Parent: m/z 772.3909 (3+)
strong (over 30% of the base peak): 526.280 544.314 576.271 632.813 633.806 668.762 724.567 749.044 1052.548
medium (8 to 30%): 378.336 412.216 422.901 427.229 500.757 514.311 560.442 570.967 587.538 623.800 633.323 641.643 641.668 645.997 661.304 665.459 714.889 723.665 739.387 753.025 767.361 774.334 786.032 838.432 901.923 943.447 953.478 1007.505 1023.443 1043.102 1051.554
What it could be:
#1 APDKTEVTGDHIPTPQDLPQR (confidence 90%)
Modified residues: none; Formula: C99H159N29O35; Monoisotopic mass: 2314.1553 Da; Bonds covered: 5 of 20; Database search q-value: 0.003; Taxon: Mus musculus
Peaks accounted for: 576.271 is b11^2; 632.813 is b12^2; 526.280 is y9^2; 901.923 is b17^2; 623.800 is b12-18^2; 412.216 is b4; 427.229 is y7^2; 1051.554 is y9; 1007.505 is y18-18^2

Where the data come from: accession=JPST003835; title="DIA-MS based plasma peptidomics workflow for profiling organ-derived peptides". The sample derives from Mus musculus. Sample conditions: material: kidney; extract: endogenous peptide extract. Peptides analyzed as is, no protease digest. Acquisition instrument: timsTOF HT.